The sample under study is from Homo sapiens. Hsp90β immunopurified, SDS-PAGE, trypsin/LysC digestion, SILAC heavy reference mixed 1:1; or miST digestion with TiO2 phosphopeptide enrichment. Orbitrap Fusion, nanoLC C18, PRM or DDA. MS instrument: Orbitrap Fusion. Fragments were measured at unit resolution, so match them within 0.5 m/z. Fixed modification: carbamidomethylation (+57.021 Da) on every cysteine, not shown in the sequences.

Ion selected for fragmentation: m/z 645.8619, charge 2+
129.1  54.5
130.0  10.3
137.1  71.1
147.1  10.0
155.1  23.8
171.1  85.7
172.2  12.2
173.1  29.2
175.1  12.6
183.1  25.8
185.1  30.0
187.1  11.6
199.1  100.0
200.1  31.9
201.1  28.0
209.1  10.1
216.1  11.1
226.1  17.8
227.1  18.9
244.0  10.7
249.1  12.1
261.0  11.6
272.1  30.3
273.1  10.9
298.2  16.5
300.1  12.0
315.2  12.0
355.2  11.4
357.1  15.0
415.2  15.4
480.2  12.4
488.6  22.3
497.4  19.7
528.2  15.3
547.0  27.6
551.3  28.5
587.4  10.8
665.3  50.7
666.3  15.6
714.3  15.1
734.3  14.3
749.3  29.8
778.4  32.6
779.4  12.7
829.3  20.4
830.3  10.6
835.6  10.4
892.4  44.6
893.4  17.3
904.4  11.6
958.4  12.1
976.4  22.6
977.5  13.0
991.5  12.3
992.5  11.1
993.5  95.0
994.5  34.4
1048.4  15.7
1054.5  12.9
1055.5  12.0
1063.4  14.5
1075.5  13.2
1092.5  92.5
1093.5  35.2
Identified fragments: 185.1 [y1], 357.1 [y3], 551.3 [y5], 665.3 [y6], 778.4 [y7], 892.4 [y8], 993.5 [y9], 497.4 [y9++], 1092.5 [y10], 547.0 [y10++], 199.1 [b2], 298.2 [b3], 1075.5 [y10-NH3], 171.1 [a2], 666.3 [y6 isotope], 893.4 [y8 isotope], 994.5 [y9 isotope], 1093.5 [y10 isotope]
Peptide matches: {"VVVTNLNGHTAR[Label:13C(6)15N(4)]": "99%"}
Mods: a heavy SILAC label on R12
Precursor mass error: +1.0 ppm
Protein: Elongator complex protein 2 (ELP2, Q6IA86)
Order not fixed by the main ion series: G8-H9, T10-A11